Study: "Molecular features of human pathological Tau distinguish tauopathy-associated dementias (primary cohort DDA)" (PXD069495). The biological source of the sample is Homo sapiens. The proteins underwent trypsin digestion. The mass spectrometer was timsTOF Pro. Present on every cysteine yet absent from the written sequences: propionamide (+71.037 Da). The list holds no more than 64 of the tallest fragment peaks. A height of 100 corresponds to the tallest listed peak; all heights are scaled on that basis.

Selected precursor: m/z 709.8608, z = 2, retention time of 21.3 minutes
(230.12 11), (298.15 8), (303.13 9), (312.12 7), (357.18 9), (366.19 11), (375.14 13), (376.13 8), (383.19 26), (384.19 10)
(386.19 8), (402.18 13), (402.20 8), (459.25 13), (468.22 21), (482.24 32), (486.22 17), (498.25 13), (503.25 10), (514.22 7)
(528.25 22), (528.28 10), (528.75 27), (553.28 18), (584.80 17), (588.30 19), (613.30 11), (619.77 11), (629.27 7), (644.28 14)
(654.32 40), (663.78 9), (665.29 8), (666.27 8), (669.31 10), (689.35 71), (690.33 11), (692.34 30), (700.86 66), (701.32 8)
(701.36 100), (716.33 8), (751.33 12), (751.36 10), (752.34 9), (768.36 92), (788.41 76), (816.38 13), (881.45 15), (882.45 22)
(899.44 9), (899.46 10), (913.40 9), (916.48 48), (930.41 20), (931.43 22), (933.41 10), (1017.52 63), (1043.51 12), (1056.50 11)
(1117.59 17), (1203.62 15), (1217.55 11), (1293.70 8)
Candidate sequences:
* QSSVTQVTEQSPK (99%)
Monoisotopic mass: 1417.7049 Da; Precursor error: +1.5 ppm; Matched intensity: 42%; Bond coverage: 8 of 12; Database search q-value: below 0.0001; Neutral mass: 1417.707 Da; Order taken from the database: Q1-S2, Q10-K13
Fragment ions: 303.13 b3, 384.19 b4-H2O, 402.20 b4, 459.25 y4, 486.22 b5-NH3, 503.25 b5, 588.30 y5, 613.30 b6-H2O, 689.35 y6, 700.86 parent-H2O 2+, 701.36 parent-NH3 2+, 788.41 y7, 899.44 y8-NH3, 916.48 y8, 1017.52 y9, 1203.62 y11